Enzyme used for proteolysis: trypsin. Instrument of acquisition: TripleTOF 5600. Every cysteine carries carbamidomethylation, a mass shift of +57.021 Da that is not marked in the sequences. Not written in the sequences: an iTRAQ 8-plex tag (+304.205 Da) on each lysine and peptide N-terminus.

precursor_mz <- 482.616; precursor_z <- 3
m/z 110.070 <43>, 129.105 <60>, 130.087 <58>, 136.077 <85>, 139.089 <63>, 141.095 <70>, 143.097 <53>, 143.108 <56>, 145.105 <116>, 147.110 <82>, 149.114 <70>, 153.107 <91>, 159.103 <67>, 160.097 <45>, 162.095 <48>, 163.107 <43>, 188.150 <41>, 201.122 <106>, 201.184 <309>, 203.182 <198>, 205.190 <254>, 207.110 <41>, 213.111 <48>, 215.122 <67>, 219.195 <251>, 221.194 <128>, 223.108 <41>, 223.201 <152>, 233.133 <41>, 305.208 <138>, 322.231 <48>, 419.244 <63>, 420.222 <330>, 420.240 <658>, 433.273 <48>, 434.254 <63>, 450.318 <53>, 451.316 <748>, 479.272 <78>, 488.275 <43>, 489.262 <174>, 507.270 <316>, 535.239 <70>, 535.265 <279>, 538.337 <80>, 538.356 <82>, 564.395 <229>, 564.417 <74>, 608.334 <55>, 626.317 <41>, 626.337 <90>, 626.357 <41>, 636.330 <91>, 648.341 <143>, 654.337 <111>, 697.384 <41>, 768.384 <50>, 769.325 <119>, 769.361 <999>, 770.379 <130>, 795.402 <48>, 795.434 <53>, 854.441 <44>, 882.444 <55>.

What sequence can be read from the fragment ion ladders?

Precursor (3+) at m/z 482.616: neutral mass 1444.826 Da.

b-ion ladder, read starting at the N-terminus, from a single proton (1.007):
b1 420.240: +419.233 = D with the terminal +304.21
b2 507.270: +87.030 = S
b3 654.337: +147.067 = F
b4 769.361: +115.024 = D
b5 882.444: +113.083 = L/I
Remainder from the last b ion to MH+ minus water: 545.38 = tentatively K(+304.21) + L/I, order unknown

That gives DSFDL<gap 545.38>; these steps do not settle the rest. L stands for leucine or isoleucine, which have the same mass.

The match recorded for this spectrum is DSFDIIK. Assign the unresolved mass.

545.38: IK[iTRAQ8plex], 545.384 by calculation
Total: 1444.839 Da calculated, 1444.826 Da from the precursor.

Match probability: 0.99
Matched peaks: 305.208 cleaved tag; 420.240 b1+; 451.316 y1+; 479.272 a2+; 489.262 b2-H2O+; 507.270 b2+; 564.395 y2+; 626.337 a3+; 636.330 b3-H2O+; 654.337 b3+; 769.361 b4+; 882.444 b5+